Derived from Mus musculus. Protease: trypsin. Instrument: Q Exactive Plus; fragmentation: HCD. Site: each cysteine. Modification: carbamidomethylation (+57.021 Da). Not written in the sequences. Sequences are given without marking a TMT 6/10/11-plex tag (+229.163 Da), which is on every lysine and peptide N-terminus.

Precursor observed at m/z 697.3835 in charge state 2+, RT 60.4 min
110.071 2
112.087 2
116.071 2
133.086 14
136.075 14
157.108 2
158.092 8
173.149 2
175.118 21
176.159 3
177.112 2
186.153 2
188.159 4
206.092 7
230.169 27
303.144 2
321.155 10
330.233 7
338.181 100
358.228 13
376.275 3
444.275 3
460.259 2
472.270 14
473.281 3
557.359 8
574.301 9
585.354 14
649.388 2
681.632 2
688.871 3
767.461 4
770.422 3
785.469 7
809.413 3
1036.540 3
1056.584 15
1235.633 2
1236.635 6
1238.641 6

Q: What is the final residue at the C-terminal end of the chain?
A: Arginine [R].

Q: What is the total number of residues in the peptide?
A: 10 residues in total.

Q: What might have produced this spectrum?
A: QNLLSVGDYR
Reliability: confident, 99%

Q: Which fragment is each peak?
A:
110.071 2 none
112.087 2 imm R-NH3
116.071 2 none
133.086 14 none
136.075 14 imm Y
157.108 2 y1-H2O
158.092 8 y1-NH3
173.149 2 none
175.118 21 y1
176.159 3 none
177.112 2 none
186.153 2 none
188.159 4 none
206.092 7 none
230.169 27 tag ion
303.144 2 none
321.155 10 y2-NH3
330.233 7 a1
338.181 100 y2
358.228 13 b1
376.275 3 none
444.275 3 a2
460.259 2 none
472.270 14 b2
473.281 3 none
557.359 8 a3
574.301 9 none
585.354 14 b3
649.388 2 none
681.632 2 none
688.871 3 p-NH3++
767.461 4 b5-H2O
770.422 3 none
785.469 7 b5
809.413 3 y7
1036.540 3 y9
1056.584 15 b8
1235.633 2 none
1236.635 6 none
1238.641 6 none

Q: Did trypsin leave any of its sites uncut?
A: No.